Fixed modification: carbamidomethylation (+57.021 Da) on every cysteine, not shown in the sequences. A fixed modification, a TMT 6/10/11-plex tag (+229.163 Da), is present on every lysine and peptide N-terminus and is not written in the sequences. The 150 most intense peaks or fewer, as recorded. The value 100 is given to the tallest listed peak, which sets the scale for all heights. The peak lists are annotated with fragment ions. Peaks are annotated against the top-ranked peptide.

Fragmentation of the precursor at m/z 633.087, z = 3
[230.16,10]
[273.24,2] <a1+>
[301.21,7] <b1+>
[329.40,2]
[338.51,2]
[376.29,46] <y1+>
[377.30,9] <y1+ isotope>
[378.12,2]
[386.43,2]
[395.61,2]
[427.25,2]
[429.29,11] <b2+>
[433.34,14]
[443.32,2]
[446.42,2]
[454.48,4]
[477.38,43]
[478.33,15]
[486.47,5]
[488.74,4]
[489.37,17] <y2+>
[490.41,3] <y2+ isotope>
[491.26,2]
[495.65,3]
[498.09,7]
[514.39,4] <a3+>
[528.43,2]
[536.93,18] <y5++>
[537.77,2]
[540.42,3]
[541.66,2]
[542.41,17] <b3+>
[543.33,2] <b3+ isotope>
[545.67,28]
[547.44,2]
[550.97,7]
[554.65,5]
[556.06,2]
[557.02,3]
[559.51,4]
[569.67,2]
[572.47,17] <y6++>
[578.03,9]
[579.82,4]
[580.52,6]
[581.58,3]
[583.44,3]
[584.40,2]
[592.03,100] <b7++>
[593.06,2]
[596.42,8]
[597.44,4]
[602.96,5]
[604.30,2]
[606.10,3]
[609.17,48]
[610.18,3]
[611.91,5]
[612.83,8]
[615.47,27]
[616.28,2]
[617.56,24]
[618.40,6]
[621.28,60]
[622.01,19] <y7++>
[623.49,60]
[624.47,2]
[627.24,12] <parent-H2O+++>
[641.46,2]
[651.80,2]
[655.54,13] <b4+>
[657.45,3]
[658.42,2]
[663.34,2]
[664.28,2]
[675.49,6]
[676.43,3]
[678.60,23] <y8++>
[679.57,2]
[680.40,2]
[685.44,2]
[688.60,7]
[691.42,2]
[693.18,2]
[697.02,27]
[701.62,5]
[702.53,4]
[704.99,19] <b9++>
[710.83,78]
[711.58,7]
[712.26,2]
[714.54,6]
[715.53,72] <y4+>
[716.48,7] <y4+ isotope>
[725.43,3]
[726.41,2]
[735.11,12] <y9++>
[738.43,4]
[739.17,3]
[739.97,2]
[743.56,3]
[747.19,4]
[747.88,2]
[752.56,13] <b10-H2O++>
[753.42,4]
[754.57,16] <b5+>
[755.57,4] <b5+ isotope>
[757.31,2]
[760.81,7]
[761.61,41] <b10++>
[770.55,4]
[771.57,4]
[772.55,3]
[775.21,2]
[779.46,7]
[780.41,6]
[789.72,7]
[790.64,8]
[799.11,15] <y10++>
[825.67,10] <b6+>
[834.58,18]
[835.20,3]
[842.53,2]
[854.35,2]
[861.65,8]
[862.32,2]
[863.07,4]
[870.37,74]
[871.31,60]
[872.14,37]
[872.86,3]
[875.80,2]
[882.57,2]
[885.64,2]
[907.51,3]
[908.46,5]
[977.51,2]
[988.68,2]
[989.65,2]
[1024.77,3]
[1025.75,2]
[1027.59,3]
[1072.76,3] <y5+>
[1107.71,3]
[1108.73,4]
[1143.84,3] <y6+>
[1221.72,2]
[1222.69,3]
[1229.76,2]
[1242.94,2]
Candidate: AQILVAKPELK
Match confidence: 0.99
Mods: only the fixed ones | Theoretical neutral mass: 1896.2381 Da | Share of listed intensity explained: 35% | Cleavages seen: 9 of 10 | Protein: Chromobox protein homolog 2 (CBX2, Q14781) | Protein positions: 147-157 | Species: Homo sapiens | Measured neutral mass: 1896.239 Da | Order not fixed by the main ion series: P8-E9

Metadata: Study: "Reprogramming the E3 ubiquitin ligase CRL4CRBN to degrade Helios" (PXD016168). Organism(s): Homo sapiens. Proteins were subjected to digestion with trypsin. Mass spectrometer Orbitrap Fusion Lumos, fragmentation CID. Expect fragment mass errors of up to 0.5 m/z.